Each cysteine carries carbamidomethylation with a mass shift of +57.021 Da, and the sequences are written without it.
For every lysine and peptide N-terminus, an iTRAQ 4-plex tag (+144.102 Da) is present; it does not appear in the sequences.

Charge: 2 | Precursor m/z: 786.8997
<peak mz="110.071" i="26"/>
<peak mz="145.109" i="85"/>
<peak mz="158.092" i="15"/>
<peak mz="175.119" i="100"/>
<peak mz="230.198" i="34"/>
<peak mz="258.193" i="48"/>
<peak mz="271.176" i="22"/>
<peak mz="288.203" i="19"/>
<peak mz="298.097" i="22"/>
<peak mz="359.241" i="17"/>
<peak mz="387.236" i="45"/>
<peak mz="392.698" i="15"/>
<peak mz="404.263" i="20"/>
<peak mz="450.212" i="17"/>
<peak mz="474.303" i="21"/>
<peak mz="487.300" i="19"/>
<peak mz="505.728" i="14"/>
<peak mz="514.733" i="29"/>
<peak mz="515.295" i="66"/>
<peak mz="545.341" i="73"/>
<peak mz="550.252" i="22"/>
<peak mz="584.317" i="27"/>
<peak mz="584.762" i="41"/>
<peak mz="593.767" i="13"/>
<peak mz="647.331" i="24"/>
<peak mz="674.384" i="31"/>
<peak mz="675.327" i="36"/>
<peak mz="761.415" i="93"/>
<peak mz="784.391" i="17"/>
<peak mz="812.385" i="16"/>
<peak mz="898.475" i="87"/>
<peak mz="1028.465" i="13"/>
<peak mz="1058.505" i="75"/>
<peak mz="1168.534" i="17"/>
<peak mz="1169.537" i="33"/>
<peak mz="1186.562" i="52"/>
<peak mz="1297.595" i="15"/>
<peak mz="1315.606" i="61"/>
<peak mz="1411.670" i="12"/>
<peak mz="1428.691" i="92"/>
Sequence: LEQCHSEASVLR, 0.99
Chemical formula: C62[13C]3H109N20[15N]O22S
Calculated monoisotopic mass: 1571.7848 Da
Error: +0.0 ppm
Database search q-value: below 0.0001
Matched peaks:
175.119	y1
288.203	y2
474.303	y4
545.341	y5
674.384	y6
761.415	y7
898.475	y8
1058.505	y9
1186.562	y10
1315.606	y11
258.193	b1
387.236	b2
515.295	b3
675.327	b4
812.385	b5
450.212	b6^2
1028.465	b7
514.733	b7^2
550.252	b8^2
593.767	b9^2
158.092	y1-NH3
271.176	y2-NH3
1169.537	y10-NH3
1297.595	y11-H2O
505.728	b7-H2O^2
584.762	b9-H2O^2
230.198	a1
359.241	a2
487.300	a3
647.331	a4
784.391	a5
298.097	internal CH
110.071	imm. H
145.109	whole tag

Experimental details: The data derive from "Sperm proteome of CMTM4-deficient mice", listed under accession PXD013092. Source organism: Mus musculus. Conditions of this sample: material: sperm; itraq mix: Cmtm4 knockout and wild type. Digestion enzyme: trypsin. Analysis was carried out on Q Exactive.